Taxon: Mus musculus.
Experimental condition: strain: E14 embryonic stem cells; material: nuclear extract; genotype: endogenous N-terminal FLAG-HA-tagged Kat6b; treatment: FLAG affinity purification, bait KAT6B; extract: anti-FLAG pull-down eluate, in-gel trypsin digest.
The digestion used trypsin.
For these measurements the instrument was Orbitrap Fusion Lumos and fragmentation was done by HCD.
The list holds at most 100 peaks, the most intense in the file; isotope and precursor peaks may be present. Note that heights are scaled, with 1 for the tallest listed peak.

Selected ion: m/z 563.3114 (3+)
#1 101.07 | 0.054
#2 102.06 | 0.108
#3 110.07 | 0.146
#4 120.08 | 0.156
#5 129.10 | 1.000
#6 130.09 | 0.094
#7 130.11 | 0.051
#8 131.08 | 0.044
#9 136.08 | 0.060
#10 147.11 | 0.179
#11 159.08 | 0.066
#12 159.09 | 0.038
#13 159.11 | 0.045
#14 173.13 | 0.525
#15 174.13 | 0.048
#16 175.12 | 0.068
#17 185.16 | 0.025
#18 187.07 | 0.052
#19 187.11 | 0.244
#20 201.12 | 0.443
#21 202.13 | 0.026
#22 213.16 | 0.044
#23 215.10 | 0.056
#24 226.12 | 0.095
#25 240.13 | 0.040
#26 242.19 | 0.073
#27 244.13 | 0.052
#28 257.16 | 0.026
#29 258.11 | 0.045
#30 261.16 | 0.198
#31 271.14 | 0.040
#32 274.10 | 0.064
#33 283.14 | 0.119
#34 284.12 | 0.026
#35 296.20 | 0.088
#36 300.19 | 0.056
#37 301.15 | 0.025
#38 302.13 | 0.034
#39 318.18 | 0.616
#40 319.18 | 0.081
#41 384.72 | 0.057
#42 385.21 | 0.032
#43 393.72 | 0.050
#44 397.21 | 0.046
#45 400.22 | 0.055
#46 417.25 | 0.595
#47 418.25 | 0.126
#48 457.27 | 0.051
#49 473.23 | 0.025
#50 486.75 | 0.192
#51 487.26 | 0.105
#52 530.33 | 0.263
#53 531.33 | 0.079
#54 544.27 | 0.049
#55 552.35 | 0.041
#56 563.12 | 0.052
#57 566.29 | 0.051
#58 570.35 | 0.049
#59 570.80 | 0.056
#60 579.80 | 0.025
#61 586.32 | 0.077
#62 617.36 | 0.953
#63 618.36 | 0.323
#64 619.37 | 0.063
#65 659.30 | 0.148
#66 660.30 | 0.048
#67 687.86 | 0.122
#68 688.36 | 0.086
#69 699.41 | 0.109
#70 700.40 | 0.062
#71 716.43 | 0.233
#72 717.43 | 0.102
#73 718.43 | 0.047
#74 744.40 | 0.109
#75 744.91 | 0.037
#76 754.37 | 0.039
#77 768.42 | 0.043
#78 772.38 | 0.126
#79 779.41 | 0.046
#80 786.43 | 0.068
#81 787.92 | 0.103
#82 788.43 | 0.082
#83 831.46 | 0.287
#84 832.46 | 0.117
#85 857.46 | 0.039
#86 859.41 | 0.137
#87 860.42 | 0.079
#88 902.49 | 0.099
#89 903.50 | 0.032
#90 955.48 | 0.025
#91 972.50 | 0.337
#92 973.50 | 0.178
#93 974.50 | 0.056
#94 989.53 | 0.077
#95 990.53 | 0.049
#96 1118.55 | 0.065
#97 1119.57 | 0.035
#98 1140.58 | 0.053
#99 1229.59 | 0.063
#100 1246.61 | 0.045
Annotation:
* 147.11 = y1
* 261.16 = y2
* 131.08 = y2(2+)
* 318.18 = y3
* 417.25 = y4
* 530.33 = y5
* 617.36 = y6
* 716.43 = y7
* 831.46 = y8
* 902.49 = y9
* 989.53 = y10
* 1118.55 = y11
* 1246.61 = y12
* 687.86 = y13(2+)
* 744.40 = y14(2+)
* 787.92 = y15(2+)
* 201.12 = b2
* 570.35 = b5
* 699.41 = b6
* 786.43 = b7
* 393.72 = b7(2+)
* 857.46 = b8
* 972.50 = b9
* 486.75 = b9(2+)
* 579.80 = b11(2+)
* 129.10 = y1-H2O
* 130.09 = y1-NH3
* 244.13 = y2-NH3
* 301.15 = y3-NH3
* 400.22 = y4-NH3
* 1229.59 = y12-NH3
* 779.41 = y15-NH3(2+)
* 296.20 = b3-H2O
* 552.35 = b5-H2O
* 768.42 = b7-H2O
* 384.72 = b7-H2O(2+)
* 385.21 = b7-NH3(2+)
* 955.48 = b9-NH3
* 1140.58 = b11-H2O
* 570.80 = b11-H2O(2+)
* 173.13 = a2
* 159.08 = SA internal
* 159.11 = VS-CO internal
* 185.16 = LV-CO internal
* 187.07 = AD internal
* 187.11 = VS internal
* 213.16 = LV internal
* 215.10 = DV internal
* 242.19 = IK internal
* 257.16 = KQ internal
* 258.11 = QE internal
* 271.14 = VGN internal
* 274.10 = SAD internal
* 284.12 = DVS-H2O internal
* 300.19 = VSL internal
* 302.13 = DVS internal
* 457.27 = SIKQ internal
* 473.23 = KQES internal
* 101.07 = Q immonium
* 102.06 = E immonium
* 130.11 = y1-H2O 13C
* 174.13 = a2 13C
* 202.13 = b2 13C
* 319.18 = y3 13C
* 418.25 = y4 13C
* 487.26 = b9(2+) 13C
* 531.33 = y5 13C
* 618.36 = y6 13C
* 619.37 = y6 13C2
* 688.36 = y13(2+) 13C
* 717.43 = y7 13C
* 788.43 = y15(2+) 13C
* 832.46 = y8 13C
* 903.50 = y9 13C
* 973.50 = b9 13C
* 974.50 = b9 13C2
* 1119.57 = y11 13C
Best match: ISIKQESADVSLVGNK [0.99]
Neutral mass: 1686.912 Da; Order not fixed by the main ion series: none